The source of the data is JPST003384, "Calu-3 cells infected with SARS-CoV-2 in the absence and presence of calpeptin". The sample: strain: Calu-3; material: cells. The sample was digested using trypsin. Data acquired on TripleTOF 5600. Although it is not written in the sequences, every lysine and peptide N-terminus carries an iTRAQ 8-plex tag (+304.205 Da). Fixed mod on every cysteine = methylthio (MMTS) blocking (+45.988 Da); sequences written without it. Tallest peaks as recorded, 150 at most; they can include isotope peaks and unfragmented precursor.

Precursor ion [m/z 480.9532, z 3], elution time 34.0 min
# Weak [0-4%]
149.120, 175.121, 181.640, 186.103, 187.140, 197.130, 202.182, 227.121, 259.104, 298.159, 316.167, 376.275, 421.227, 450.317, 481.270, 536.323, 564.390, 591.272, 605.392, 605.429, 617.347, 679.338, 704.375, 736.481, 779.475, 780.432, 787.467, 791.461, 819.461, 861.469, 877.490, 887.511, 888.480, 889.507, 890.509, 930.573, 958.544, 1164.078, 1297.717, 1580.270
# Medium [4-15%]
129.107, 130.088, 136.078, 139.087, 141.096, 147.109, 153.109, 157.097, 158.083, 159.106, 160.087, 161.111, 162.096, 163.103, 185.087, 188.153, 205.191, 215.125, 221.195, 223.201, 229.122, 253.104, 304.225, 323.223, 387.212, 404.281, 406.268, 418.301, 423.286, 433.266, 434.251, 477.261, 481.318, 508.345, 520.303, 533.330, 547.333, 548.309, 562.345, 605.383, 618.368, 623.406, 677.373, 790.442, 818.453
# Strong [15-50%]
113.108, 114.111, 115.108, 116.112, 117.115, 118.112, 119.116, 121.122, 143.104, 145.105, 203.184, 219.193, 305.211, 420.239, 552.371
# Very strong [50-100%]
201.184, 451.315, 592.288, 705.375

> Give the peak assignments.
451.32 = y1, 552.37 = y2, 623.41 = y3, 736.48 = y4, 420.24 = b1, 477.26 = b2, 592.29 = b3, 705.38 = b4, 818.45 = b5, 889.51 = b6, 605.39 = y3-H2O, 677.37 = a4, 305.21 = intact tag, 113.11 = reporter, 114.11 = reporter, 115.11 = reporter, 116.11 = reporter, 117.12 = reporter, 118.11 = reporter, 119.12 = reporter, 121.12 = reporter, 819.46 = b5 isotope, 890.51 = b6 isotope

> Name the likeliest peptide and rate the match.
DGDLIATK
P(correct): 99%

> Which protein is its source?
Calumenin (CALU, O43852), residues 166 to 173.

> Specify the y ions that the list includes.
y1, y2, y3 and y4.